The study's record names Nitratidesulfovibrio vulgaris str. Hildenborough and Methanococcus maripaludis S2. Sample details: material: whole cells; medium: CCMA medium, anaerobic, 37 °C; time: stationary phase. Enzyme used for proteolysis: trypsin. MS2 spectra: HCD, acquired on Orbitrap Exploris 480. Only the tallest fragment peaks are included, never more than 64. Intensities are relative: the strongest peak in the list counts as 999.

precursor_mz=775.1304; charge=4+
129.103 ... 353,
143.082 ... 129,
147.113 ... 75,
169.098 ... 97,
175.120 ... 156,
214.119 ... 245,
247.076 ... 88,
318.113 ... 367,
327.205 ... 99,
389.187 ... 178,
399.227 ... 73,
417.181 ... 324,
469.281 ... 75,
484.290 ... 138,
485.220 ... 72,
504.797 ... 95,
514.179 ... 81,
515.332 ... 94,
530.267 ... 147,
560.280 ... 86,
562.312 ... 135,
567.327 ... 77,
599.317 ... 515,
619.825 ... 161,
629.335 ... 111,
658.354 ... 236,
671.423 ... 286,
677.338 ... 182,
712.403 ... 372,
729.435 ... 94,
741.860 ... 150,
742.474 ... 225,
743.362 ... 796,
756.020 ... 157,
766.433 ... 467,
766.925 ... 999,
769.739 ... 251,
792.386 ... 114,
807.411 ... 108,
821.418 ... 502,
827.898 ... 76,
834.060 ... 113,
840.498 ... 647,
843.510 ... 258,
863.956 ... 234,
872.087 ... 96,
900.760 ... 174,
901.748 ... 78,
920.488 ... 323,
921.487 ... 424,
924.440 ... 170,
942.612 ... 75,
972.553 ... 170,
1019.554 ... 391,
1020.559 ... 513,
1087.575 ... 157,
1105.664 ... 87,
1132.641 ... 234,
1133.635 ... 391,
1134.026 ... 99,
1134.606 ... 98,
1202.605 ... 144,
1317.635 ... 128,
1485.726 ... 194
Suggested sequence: AAALASLYAPHHMIGHVSWDGSQHGADAAR
Assignment confidence: 0.90
Mods: none; Calculated mass: 3096.4737 Da; Cleavages seen: 9 of 29; Protein: AP endonuclease, family 2 (DVU_0538, Q72EN9); Residues: 87-116; Species: Nitratidesulfovibrio vulgaris; Neutral mass: 3096.492 Da
What each peak is:
143.082  b2
175.120  y1
214.119  b3
327.205  b4
560.280  y6
756.020  y21^3
821.418  b16^2
834.060  y23^3
900.760  y25^3
924.440  y26^3
Apparently also in the isolation window: MDAVIVVYPEEKR, charge 2, m/z 774.91; its peaks: b2 247.076, b3 318.113, b4 417.181, b5 530.267, b6 629.335, y5 658.354, y7 920.488, y8 1019.554, y9 1132.641